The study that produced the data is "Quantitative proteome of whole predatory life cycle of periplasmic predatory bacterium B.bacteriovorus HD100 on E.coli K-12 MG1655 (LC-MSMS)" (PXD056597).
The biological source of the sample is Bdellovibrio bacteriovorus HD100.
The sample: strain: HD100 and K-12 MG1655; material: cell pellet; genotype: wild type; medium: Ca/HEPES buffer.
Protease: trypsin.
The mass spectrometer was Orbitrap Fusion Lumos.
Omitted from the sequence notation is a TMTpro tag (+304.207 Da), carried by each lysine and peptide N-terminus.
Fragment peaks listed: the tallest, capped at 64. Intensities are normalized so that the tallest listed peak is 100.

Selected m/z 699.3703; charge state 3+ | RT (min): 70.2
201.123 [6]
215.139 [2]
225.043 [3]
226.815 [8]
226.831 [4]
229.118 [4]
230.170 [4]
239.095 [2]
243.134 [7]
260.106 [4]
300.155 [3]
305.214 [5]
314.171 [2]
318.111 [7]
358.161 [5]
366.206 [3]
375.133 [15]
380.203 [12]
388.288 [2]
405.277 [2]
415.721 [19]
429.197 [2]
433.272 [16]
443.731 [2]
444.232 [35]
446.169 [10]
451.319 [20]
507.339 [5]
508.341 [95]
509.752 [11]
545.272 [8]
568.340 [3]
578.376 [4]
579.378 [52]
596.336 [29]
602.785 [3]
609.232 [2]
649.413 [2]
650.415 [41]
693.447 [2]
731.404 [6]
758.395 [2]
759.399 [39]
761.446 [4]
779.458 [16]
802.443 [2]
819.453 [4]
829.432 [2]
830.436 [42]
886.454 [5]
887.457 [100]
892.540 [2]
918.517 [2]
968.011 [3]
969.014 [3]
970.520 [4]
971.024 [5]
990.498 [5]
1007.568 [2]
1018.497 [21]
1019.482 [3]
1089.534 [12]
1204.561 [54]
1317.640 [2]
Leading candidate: QYYAGMADLEAAGK (99%)
Modifications: only the fixed ones
Molecular formula: C81[13C]14H148N18[15N]4O28S
Share of listed intensity explained: 78%
Backbone bonds with an ion: 13 of 13
Precursor neutral mass: 2095.089 Da
Order not fixed by the main ion series: none
Fragment annotation: 201.123 DL-CO internal, 215.139 LE-CO internal, 229.118 DL internal, 243.134 LE internal, 260.106 AGM internal, 300.155 ADL internal, 305.214 tag ion, 314.171 LEA internal, 318.111 MAD internal, 358.161 DLE internal, 375.133 GMAD internal, 405.277 a1, 429.197 ADLE internal, 433.272 b1, 451.319 y1, 508.341 y2, 568.340 a2, 579.378 y3, 596.336 b2, 650.415 y4, 731.404 a3, 759.399 b3, 761.446 y5-H2O, 779.458 y5, 802.443 a4, 830.436 b4, 887.457 b5, 892.540 y6, 990.498 a6, 1007.568 y7, 1018.497 b6, 1089.534 b7, 1204.561 b8, 1317.640 b9